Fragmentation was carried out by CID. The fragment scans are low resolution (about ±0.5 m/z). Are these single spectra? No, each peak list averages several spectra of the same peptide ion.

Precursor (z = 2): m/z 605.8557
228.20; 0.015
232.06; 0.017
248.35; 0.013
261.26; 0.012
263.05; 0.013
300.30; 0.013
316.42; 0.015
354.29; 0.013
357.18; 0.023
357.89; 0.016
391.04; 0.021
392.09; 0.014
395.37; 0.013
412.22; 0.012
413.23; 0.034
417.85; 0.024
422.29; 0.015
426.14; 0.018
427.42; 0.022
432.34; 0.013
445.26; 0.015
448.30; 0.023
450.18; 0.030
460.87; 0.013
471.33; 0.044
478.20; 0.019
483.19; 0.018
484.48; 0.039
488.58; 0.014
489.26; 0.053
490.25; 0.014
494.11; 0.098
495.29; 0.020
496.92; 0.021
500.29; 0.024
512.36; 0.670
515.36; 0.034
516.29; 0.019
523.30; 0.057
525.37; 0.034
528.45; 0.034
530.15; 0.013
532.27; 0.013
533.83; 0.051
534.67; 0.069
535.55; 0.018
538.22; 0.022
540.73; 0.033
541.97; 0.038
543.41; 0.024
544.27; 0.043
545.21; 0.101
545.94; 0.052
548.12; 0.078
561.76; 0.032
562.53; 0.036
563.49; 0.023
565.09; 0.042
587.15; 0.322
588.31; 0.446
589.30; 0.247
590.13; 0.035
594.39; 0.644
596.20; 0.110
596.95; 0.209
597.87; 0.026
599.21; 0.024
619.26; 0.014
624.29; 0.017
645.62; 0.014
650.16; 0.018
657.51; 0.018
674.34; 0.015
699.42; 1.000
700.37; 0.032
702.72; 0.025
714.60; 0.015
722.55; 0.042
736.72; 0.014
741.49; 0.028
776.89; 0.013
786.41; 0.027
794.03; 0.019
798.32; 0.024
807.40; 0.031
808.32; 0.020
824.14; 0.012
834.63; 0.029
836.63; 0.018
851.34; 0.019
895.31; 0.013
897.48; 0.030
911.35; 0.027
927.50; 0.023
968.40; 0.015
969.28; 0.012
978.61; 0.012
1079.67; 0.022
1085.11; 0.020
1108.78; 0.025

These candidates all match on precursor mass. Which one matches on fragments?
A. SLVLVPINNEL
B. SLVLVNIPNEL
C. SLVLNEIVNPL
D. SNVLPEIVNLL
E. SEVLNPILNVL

SLVLVPINNEL, listed as A. Tally of matched b and y ions: 11 for A, 9 for B, 5 for C, 2 for D and 4 for E.

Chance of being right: 99%
Interpreted peaks: y3-H2O (357.18), b4 (413.23), y4-H2O (471.33), y4 (489.26), y4 13C (490.25), b5 (512.36), parent-H2O 2+ (596.95), y6 (699.42), y6 13C (700.37), b7 (722.55), b10 (1079.67)